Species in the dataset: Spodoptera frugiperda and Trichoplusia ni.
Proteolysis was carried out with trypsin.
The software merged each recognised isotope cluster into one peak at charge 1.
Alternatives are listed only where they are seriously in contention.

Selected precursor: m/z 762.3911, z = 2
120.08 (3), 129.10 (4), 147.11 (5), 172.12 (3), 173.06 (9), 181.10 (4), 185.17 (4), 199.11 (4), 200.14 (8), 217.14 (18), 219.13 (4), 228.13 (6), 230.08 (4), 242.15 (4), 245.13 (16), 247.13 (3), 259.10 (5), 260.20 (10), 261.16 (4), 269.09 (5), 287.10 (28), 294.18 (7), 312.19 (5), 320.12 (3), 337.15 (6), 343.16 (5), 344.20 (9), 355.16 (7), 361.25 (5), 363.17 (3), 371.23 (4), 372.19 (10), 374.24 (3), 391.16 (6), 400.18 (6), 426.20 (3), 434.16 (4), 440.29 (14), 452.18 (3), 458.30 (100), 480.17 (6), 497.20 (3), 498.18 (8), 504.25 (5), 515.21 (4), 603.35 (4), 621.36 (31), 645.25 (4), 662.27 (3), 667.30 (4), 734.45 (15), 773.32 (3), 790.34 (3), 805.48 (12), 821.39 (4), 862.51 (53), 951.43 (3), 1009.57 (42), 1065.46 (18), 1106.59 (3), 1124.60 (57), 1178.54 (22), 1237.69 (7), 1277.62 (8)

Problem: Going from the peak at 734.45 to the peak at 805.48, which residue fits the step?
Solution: Between the peaks lies a gap of 71.03, matching alanine (A), for which the residue mass is 71.04.

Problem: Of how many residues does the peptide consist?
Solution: 14 residues in total.

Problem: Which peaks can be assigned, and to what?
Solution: 147.11 -> y1, 260.20 -> y2, 361.25 -> y3, 458.30 -> y4, 621.36 -> y5, 734.45 -> y6, 805.48 -> y7, 862.51 -> y8, 1009.57 -> y9, 1124.60 -> y10, 1237.69 -> y11, 173.06 -> b2, 287.10 -> b3, 400.18 -> b4, 515.21 -> b5, 662.27 -> b6, 790.34 -> b8, 129.10 -> y1-H2O, 440.29 -> y4-H2O, 603.35 -> y5-H2O, 1106.59 -> y10-H2O, 269.09 -> b3-H2O, 497.20 -> b5-H2O, 498.18 -> b5-NH3, 645.25 -> b6-NH3, 773.32 -> b8-NH3, 259.10 -> a3, 372.19 -> a4, 181.10 -> int(PT-H2O), 199.11 -> int(PT), 200.14 -> int(NL-CO), 228.13 -> int(NL), 230.08 -> int(DN), 242.15 -> int(GAL), 294.18 -> int(PTL-H2O), 312.19 -> int(PTL), 320.12 -> int(DFG), 343.16 -> int(DNL), 391.16 -> int(DFGA), 120.08 -> Imm-F

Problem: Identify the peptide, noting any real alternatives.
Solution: GDNLDFGALYPTLK
Certainty: 99%

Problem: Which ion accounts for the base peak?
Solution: Assignment for m/z 458.30: y4, i.e. the last 4 residues (PTLK), charge 1+.

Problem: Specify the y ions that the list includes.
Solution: y1, y2, y3, y4, y5, y6, y7, y8, y9, y10 and y11.

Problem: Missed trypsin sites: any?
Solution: There are none.